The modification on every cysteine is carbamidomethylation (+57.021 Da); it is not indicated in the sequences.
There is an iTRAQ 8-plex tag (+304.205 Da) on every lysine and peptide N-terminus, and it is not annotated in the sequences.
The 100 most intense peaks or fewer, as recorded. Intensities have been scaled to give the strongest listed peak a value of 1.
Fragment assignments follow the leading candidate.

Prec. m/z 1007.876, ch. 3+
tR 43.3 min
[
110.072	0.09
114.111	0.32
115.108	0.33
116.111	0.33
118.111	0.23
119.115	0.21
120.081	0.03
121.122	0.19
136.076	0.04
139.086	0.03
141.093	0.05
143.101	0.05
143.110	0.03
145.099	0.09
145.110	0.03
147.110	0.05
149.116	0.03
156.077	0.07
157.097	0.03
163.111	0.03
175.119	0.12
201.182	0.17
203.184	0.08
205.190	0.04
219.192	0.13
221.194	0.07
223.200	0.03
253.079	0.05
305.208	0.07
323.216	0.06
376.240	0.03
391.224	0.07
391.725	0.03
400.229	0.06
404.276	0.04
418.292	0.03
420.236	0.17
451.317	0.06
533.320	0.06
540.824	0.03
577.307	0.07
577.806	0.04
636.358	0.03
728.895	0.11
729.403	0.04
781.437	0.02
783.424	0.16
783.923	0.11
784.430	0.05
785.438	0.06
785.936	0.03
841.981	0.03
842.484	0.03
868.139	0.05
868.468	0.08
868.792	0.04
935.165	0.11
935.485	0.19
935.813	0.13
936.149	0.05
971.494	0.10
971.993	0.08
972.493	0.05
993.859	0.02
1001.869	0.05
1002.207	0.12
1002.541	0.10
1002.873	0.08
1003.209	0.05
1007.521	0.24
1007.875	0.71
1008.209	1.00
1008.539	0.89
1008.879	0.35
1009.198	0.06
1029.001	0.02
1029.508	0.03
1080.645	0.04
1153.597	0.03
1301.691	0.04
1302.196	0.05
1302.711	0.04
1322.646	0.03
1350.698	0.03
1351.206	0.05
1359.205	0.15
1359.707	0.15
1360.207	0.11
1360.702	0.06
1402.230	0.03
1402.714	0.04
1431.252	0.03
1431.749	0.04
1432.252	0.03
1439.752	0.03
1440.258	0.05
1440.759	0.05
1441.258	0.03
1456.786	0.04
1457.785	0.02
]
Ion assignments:
ion	m/z
y1	175.119
y3	400.229
y6	781.437
y6^2	391.224
y10	1153.597
y10^2	577.307
y14^2	783.424
y17^2	971.494
y18^2	1029.001
y20^2	1301.691
b1	420.236
b2	533.320
b4	1080.645
b4^2	540.824
b7	1456.786
b7^2	728.895
b8^2	785.438
b9^2	841.981
y5-NH3	636.358
y12-NH3	1322.646
b7-NH3	1439.752
precursor-H2O^3	1001.869
precursor-NH3^3	1002.207
precursor^3	1007.875
whole tag	305.208
reporter	114.111
reporter	115.108
reporter	116.111
reporter	118.111
reporter	119.115
reporter	121.122
y6^2+i	391.725
y10^2+i	577.806
b7^2+i	729.403
y14^2+i	783.923
y14^2+2i	784.430
b8^2+i	785.936
b9^2+i	842.484
y17^2+i	971.993
y17^2+2i	972.493
precursor-NH3^3+i	1002.541
precursor-NH3^3+2i	1002.873
precursor-NH3^3+3i	1003.209
precursor^3+i	1008.209
precursor^3+2i	1008.539
precursor^3+3i	1008.879
y18^2+i	1029.508
y20^2+i	1302.196
b7-NH3+i	1440.759
b7+i	1457.785
First choice: DLKDNFDLLGEATAEQPRPQR - secure
PTMs: only the fixed ones | Formula: C117[13C]14H213N37[15N]2O42 | Intensity explained: 68% | Bond coverage: 11 of 20 | Protein: RING-type domain-containing protein (C7M84_008865, A0A3R7M4L1) | Measured neutral mass: 3020.606 Da | Order not shown by the fragments: N5-D7, G10-E11, A12-E15, Q16-R18, P19-Q20

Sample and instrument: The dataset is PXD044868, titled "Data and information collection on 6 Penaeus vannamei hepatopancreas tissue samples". Species: Penaeus vannamei. The sample: material: hepatopancreas; treatment: white spot syndrome virus infection; time: 12 h post infection. The protein sample was treated with trypsin for digestion. MS/MS acquired on Q Exactive HF.